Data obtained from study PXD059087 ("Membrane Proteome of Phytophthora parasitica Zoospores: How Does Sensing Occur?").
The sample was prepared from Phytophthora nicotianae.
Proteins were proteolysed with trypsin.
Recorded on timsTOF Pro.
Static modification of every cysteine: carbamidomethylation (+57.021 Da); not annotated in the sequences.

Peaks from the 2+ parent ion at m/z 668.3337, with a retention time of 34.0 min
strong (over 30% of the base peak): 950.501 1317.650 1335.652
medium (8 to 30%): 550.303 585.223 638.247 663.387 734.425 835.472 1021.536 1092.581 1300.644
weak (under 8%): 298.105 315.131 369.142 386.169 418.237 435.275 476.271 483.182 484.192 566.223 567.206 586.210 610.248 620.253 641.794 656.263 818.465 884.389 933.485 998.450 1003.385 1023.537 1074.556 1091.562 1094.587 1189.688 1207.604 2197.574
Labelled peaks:
* 435.275 = y3 +FLR
* 550.303 = y4 +D
* 663.387 = y5 +L
* 734.425 = y6 +A
* 835.472 = y7 +T
* 418.237 = y7 2+
* 950.501 = y8 +D
* 1021.536 = y9 +A
* 1092.581 = y10 +A
* 1207.604 = y11 +D
* 315.131 = b3 +QDA
* 386.169 = b4 +A
* 1074.556 = y10-H2O
* 298.105 = b3-NH3
* 369.142 = b4-NH3
* 483.182 = b5-H2O
* 585.223 = b6-NH3
* 656.263 = b7-NH3
Best candidate: QDAADTALDFLR
Reliability: almost certain
Modified residues: none; Chemical formula: C57H90N16O21; Calculated monoisotopic mass: 1334.6466 Da; Protein's organism: Phytophthora nicotianae; Neutral mass: 1334.653 Da; Residues the ladder does not order: F10-R12